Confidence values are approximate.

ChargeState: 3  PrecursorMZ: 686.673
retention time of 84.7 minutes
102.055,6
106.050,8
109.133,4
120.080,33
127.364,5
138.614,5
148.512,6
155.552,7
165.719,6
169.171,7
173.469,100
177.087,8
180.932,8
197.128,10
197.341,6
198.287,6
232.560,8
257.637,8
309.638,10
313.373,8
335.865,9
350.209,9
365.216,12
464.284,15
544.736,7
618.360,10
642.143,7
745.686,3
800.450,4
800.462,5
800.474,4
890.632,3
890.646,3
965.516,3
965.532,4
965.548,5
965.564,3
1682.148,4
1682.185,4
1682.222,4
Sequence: VPPAVPGVTFLSGGQSEEEAS
Estimated confidence: highly likely, 90%
Elemental formula: C90H140N22O33; Theoretical neutral mass: 2056.9953 Da; Cleavages seen: 7 of 20; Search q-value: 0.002; Source protein: Fructose-bisphosphate aldolase C (ALDOC, P09972); Residues: 261-281; Protein's organism: Homo sapiens; Neutral mass: 2056.997 Da
Identified fragments:
ion	m/z
imm. E	102.06
y1	106.05
imm. F	120.08
y2	177.09
b2	197.13
b4	365.22
b5	464.28
b7	618.36
b9-H2O	800.46
b10	965.55

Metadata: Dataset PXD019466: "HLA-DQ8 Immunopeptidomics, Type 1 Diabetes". Source organism: Homo sapiens. Digestion: none; peptides measured without protease treatment. Acquisition was done on Orbitrap Fusion.